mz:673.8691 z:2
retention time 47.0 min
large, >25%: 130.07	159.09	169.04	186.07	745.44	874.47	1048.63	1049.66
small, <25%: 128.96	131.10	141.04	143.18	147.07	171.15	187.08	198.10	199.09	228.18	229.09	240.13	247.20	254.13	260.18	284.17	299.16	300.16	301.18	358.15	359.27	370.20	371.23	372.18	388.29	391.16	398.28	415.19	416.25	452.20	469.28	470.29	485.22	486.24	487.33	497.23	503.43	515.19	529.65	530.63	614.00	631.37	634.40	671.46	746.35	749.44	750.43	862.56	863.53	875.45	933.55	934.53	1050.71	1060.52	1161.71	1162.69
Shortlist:
#1 GQIDALDFQVLK [0.99]
PTMs: none | Matched intensity: 47% | Source protein: Beta-xylanase (Ccel_1230, B8I0L1) | Organism: Ruminiclostridium cellulolyticum | Neutral mass: 1345.724 Da | Termini: one end was not made by the enzyme
Labelled peaks: 147.07: y1, 260.18: y2, 359.27: y3, 487.33: y4, 634.40: y5, 749.44: y6, 862.56: y7, 933.55: y8, 1048.63: y9, 1161.71: y10, 186.07: b2, 299.16: b3, 485.22: b5, 130.07: y1-NH3, 469.28: y4-H2O, 470.29: y4-NH3, 169.04: b2-NH3, 750.43: y6 M+1, 863.53: y7 M+1, 934.53: y8 M+1, 1049.66: y9 M+1, 1162.69: y10 M+1

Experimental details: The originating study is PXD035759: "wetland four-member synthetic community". Sample conditions: organism: Ruminiclostridium cellulolyticum + Desulfovibrio vulgaris + Methanospirillum hungatei + Methanosaeta concilii; strain: H10 + Hildenborough + JF-1 + GP6; material: cells (quad-culture cell pellet); medium: modified VM medium with 10 g/L cellulose. The sample was digested using trypsin. MS instrument: LTQ Orbitrap Elite | fragmentation: HCD. Fragment masses are of low resolution, good to about 0.5 m/z.